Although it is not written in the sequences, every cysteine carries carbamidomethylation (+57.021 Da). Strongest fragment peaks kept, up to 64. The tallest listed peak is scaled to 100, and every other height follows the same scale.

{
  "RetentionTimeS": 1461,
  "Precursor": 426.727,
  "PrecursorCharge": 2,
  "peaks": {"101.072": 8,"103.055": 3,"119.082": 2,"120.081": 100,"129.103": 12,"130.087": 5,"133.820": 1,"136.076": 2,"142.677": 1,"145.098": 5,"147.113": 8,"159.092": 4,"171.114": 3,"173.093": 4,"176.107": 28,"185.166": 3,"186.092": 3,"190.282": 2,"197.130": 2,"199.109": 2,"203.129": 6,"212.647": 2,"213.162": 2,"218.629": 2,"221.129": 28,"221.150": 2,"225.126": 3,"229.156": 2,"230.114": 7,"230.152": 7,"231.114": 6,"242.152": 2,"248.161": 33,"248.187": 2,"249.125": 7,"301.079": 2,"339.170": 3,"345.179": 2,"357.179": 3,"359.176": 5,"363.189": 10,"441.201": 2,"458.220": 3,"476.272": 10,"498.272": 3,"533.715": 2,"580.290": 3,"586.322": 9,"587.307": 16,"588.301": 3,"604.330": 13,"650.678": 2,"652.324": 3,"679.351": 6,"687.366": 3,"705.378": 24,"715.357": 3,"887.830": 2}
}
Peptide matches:
1. FTQLDTK	99%
PTMs: none; Elemental formula: C38H61N9O13; Calculated monoisotopic mass: 851.4389 Da; Explained intensity: 72%; Source protein: ATP synthase subunit beta, chloroplastic (atpB, P06284); Precursor neutral mass: 851.439 Da; Residues whose order the peaks leave open: none
Annotated peaks:
- imm. Q, 101.07
- imm. F, 120.08
- y1-H2O, 129.10
- y1-NH3, 130.09
- y1, 147.11
- a2, 221.13
- int. TQ, 230.11
- y2-H2O, 230.15
- b2-H2O, 231.11
- int. QL, 242.15
- y2, 248.16
- b2, 249.13
- y3-H2O, 345.18
- int. QLD, 357.18
- b3-H2O, 359.18
- y3, 363.19
- y4, 476.27
- y5-H2O, 586.32
- y5-NH3, 587.31
- y5, 604.33
- y6-H2O, 687.37
- y6, 705.38

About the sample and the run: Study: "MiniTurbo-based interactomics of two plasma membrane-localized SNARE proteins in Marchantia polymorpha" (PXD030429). Sampled organism(s): Marchantia polymorpha. enzyme=trypsin. These are HCD spectra acquired on Q Exactive.